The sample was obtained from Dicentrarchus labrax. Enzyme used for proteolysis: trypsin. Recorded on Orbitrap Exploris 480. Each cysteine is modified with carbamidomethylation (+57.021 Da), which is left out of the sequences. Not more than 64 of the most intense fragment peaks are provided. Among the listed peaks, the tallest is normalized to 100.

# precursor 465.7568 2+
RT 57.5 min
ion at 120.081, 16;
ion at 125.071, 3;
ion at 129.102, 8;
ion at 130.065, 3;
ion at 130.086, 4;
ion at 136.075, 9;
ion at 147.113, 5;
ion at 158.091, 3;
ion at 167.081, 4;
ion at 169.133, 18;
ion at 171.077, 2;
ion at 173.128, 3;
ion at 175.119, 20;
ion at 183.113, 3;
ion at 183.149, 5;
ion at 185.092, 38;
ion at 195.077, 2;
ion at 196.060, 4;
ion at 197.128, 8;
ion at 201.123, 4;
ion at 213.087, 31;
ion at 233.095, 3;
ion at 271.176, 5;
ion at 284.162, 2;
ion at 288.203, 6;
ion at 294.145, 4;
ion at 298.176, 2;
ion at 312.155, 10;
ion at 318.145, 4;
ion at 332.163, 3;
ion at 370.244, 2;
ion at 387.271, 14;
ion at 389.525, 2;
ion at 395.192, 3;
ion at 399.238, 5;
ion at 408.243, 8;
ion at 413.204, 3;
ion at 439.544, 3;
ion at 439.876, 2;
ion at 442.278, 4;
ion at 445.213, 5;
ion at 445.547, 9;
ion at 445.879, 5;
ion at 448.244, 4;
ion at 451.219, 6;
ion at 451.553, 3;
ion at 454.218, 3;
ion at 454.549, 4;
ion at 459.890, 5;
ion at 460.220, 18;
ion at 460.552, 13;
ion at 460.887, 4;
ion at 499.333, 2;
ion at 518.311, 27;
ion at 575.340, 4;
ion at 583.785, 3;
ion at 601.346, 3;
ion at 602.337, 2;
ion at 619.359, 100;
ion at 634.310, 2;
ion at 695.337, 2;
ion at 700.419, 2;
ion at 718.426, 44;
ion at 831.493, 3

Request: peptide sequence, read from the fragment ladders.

The precursor m/z of 465.7568 at charge 2+ translates to a neutral mass of 929.499 Da.

Reading the y ions from the C-terminus, with water plus a proton (19.018) as the start:
y1 175.119: +156.101 = R
y2 288.203: +113.084 = L/I
y3 387.271: +99.068 = V
y4 518.311: +131.040 = M
y5 619.359: +101.048 = T
y6 718.426: +99.067 = V
The last y ion falls 212.08 short of MH+, which corresponds to a gap that could be D + P

From a start of one proton (1.007), the b ions read from the N-terminal end:
b2 213.087: +212.080 = a gap that could be D + P
b3 312.155: +99.068 = V
b4 413.204: +101.049 = T

These singly charged ions give only part of the sequence: [gap 212.080]VTMVLR. L is written for L/I.

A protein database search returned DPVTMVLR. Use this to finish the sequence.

212.080 Da is DP, whose residues add up to 212.080.
Whole peptide: calculated 929.500 Da, measured 929.499.

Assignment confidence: almost certain
Peak identities:
* 158.09 = y1-NH3+
* 169.13 = int. PV-CO
* 173.13 = int. VT-CO
* 175.12 = y1+
* 183.11 = int. VT-H2O
* 185.09 = a2+
* 195.08 = b2-H2O+
* 197.13 = int. PV
* 201.12 = int. VT
* 213.09 = b2+
* 233.10 = int. TM
* 271.18 = y2-NH3+
* 284.16 = a3+
* 288.20 = y2+
* 294.15 = b3-H2O+
* 298.18 = int. PVT
* 312.16 = b3+
* 332.16 = int. VTM
* 370.24 = y3-NH3+
* 387.27 = y3+
* 395.19 = b4-H2O+
* 399.24 = y7-H2O++
* 408.24 = y7++
* 413.20 = b4+
* 518.31 = y4+
* 601.35 = y5-H2O+
* 602.34 = y5-NH3+
* 619.36 = y5+
* 700.42 = y6-H2O+
* 718.43 = y6+